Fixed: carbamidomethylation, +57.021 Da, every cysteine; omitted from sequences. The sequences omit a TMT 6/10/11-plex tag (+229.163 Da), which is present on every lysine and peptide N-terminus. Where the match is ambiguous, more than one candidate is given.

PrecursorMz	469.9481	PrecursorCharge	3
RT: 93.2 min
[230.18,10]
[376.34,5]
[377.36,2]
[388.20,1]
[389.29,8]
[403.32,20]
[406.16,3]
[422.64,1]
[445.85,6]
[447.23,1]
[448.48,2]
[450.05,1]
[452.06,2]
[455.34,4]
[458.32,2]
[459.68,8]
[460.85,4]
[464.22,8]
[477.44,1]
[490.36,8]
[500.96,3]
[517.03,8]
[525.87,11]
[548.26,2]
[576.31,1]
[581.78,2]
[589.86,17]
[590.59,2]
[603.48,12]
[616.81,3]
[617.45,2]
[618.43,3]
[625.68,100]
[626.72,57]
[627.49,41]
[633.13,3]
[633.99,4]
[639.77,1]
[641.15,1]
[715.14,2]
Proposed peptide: SM[+15.9949]LLDLNK
How sure: fairly high, 90%
Alternative assignments: nothing close
Modifications: oxidation on M2 | Formula: C56[13C]8H112N12[15N]2O18S | Theoretical neutral mass: 1406.8209 Da | Precursor mass error: +1.1 ppm | Share of listed intensity explained: 14% | Backbone bonds with an ion: 3 of 7 | Source protein: Uncharacterized protein C19orf47 (C19orf47, Q8N9M1) | Organism: Homo sapiens | Precursor neutral mass: 1406.822 Da | Order taken from the database: S1-D5
Fragment ions: y1 at 376.34, b5 2+ at 403.32, y2 at 490.36, b7 2+ at 517.03, y3 at 603.48

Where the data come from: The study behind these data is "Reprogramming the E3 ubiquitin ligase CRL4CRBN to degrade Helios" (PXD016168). Sample origin: Homo sapiens. Experimental condition: run type: fraction series; strain: Jurkat; material: cells; health: T-cell acute lymphoblastic leukemia cell line; time: 4 hours; tmt channels: vehicle (DMSO) x3, ALV1 1 µM, ALV2 1 µM; fraction: 20. Peptides were generated by digestion with trypsin. Note that the data were acquired on Orbitrap Fusion Lumos with CID fragmentation. Fragments were measured at unit resolution, so match them within 0.5 m/z.